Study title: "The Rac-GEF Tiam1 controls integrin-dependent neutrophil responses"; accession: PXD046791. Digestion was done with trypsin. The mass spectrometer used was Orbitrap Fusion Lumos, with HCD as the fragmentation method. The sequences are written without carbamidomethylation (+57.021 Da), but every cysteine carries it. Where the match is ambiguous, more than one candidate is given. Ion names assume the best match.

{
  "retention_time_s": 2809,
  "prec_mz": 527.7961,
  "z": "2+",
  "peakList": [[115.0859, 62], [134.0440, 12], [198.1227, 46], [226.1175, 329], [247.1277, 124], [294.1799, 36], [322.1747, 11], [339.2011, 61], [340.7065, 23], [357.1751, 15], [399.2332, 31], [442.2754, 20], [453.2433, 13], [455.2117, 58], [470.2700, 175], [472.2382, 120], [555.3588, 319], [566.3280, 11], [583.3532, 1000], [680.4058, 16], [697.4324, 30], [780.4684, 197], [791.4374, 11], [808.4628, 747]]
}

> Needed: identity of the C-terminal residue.
D, that is, aspartate.

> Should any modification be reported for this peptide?
No modification to report.

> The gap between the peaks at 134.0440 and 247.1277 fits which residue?
It works out to 113.0837, which fits leucine or isoleucine (L/I) (residue mass 113.0841).

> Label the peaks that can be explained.
583.3532 = b5, 808.4628 = b7, 226.1175 = PQ internal, 555.3588 = a5, 780.4684 = a7, 470.2700 = b4, 247.1277 = y2, 472.2382 = y4, 339.2011 = IPQ internal, 455.2117 = y4-NH3, 198.1227 = PQ-CO internal, 399.2332 = b3, 340.7065 = b6++, 442.2754 = a4, 680.4058 = b6, 357.1751 = y3-H2O, 453.2433 = b4-NH3, 134.0440 = y1, 566.3280 = b5-NH3, 791.4374 = b7-NH3

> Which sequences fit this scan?
RIEAIPQID
Match probability: 0.99

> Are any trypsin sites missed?
No cut occurred after R1, so the count is 1.

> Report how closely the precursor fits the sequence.
m/z (calc) = 527.7982; error = -4.0 ppm.

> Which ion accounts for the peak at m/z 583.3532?
m/z 583.3532 is b5: the first 5 residues (RIEAI), charge 1+.